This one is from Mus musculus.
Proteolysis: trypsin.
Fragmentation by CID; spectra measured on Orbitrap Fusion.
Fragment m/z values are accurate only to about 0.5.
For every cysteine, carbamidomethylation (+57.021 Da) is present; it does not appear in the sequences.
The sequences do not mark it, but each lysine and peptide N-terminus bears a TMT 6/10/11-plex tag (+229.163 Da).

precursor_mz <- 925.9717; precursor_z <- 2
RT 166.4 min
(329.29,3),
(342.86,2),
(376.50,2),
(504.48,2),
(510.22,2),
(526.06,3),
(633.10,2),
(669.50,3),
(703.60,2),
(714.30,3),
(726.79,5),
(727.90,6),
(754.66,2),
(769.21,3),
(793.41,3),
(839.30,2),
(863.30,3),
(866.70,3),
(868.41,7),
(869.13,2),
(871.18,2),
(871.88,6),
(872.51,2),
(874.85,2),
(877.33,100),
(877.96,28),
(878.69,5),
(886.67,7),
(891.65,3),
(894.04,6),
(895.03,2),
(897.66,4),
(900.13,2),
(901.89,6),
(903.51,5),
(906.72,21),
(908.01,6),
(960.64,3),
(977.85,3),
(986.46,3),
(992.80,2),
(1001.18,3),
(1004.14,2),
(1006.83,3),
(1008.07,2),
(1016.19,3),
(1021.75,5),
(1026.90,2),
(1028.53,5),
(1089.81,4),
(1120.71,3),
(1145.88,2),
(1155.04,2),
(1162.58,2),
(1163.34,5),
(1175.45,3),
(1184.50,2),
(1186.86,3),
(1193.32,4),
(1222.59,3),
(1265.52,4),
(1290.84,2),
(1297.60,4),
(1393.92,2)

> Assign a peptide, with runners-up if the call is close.
LLGGFQS[+79.9663]LGGPGEPGR (almost certain)

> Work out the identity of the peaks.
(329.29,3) [y(3)],
(342.86,2) [none],
(376.50,2) [none],
(504.48,2) [none],
(510.22,2) [none],
(526.06,3) [none],
(633.10,2) [none],
(669.50,3) [y(7)],
(703.60,2) [none],
(714.30,3) [none],
(726.79,5) [none],
(727.90,6) [none],
(754.66,2) [none],
(769.21,3) [none],
(793.41,3) [none],
(839.30,2) [y(9)],
(863.30,3) [none],
(866.70,3) [none],
(868.41,7) [none],
(869.13,2) [none],
(871.18,2) [none],
(871.88,6) [none],
(872.51,2) [none],
(874.85,2) [none],
(877.33,100) [parent-H3PO4(2+)],
(877.96,28) [none],
(878.69,5) [none],
(886.67,7) [none],
(891.65,3) [none],
(894.04,6) [none],
(895.03,2) [none],
(897.66,4) [none],
(900.13,2) [none],
(901.89,6) [none],
(903.51,5) [none],
(906.72,21) [none],
(908.01,6) [none],
(960.64,3) [none],
(977.85,3) [none],
(986.46,3) [none],
(992.80,2) [none],
(1001.18,3) [none],
(1004.14,2) [none],
(1006.83,3) [none],
(1008.07,2) [none],
(1016.19,3) [none],
(1021.75,5) [none],
(1026.90,2) [none],
(1028.53,5) [none],
(1089.81,4) [none],
(1120.71,3) [none],
(1145.88,2) [none],
(1155.04,2) [none],
(1162.58,2) [none],
(1163.34,5) [none],
(1175.45,3) [none],
(1184.50,2) [none],
(1186.86,3) [none],
(1193.32,4) [none],
(1222.59,3) [b(10)-NH3],
(1265.52,4) [none],
(1290.84,2) [none],
(1297.60,4) [y(14)-H3PO4],
(1393.92,2) [none]